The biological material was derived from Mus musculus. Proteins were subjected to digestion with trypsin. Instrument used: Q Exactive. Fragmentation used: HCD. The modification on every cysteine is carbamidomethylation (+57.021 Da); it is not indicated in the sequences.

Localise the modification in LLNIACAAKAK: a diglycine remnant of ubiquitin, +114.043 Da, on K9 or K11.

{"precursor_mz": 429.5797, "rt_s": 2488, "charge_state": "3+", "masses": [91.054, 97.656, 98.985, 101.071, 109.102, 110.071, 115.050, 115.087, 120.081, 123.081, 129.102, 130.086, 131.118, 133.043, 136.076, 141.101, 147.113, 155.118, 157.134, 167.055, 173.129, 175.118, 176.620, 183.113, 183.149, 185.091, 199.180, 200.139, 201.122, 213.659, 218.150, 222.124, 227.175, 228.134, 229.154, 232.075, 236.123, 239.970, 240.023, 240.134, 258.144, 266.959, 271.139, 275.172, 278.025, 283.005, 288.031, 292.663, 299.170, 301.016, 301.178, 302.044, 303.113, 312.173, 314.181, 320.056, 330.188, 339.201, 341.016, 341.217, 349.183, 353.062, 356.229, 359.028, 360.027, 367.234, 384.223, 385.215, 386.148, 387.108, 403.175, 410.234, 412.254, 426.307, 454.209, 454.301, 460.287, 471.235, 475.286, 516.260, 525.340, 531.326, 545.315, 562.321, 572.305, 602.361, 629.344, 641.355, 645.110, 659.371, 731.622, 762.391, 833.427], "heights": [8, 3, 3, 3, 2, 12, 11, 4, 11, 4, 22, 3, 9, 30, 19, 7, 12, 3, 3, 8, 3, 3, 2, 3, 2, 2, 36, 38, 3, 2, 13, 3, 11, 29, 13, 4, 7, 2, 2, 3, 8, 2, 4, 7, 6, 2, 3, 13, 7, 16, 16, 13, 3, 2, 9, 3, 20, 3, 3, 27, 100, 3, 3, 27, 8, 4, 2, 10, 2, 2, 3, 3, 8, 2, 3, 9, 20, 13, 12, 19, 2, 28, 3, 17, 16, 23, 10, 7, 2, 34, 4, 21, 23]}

The modification sits at K9, so the peptide is LLNIACAAK[GG]AK. It is K9, and not K11, that fits y1 at 147.113 and y2 at 218.150.

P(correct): 99%
Matched peaks: y1 = 147.113, y2 = 218.150, y3 = 460.287, y4 = 531.326, y5 = 602.361, y6 = 762.391, y7 = 833.427, b2 = 227.175, b3 = 341.217, b4 = 454.301, b5 = 525.340, y1-H2O = 129.102, y1-NH3 = 130.086, y2-H2O = 200.139, y2-NH3 = 201.122, a2 = 199.180, a4 = 426.307, int. NIA = 299.170, int. ACA = 303.113, int. LNIA = 412.254, imm C(cam) = 133.043